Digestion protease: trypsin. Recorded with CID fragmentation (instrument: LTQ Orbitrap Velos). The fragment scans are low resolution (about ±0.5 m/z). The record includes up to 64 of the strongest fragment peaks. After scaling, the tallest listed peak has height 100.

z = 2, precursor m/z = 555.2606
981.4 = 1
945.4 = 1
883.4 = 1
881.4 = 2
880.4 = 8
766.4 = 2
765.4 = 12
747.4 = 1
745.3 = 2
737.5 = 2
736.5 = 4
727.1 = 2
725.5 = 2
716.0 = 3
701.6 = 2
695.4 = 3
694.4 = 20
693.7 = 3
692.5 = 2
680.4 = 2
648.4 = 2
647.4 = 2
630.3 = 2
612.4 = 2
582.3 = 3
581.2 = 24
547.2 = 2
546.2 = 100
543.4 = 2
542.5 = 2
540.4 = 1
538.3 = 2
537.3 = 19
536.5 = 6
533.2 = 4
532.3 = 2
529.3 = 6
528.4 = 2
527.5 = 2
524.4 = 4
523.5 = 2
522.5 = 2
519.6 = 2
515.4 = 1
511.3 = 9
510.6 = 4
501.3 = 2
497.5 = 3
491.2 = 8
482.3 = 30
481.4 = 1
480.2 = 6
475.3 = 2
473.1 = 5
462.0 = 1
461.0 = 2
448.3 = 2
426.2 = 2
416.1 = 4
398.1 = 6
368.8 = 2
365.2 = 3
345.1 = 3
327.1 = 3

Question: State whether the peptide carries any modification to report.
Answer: No, nothing to report.

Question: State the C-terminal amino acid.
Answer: K = lysine.

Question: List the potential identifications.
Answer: AGTDAITDSMK (confidence 99%)

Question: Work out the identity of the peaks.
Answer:
- 327.1: b4-H2O
- 345.1: b4
- 365.2: y3
- 398.1: b5-H2O
- 416.1: b5
- 480.2: y4
- 482.3: y9-H2O++
- 491.2: y9++
- 511.3: b6-H2O
- 529.3: b6
- 546.2: precursor-H2O++
- 581.2: y5
- 582.3: y5 iso1
- 630.3: b7
- 694.4: y6
- 695.4: y6 iso1
- 745.3: b8
- 765.4: y7
- 766.4: y7 iso1
- 880.4: y8
- 881.4: y8 iso1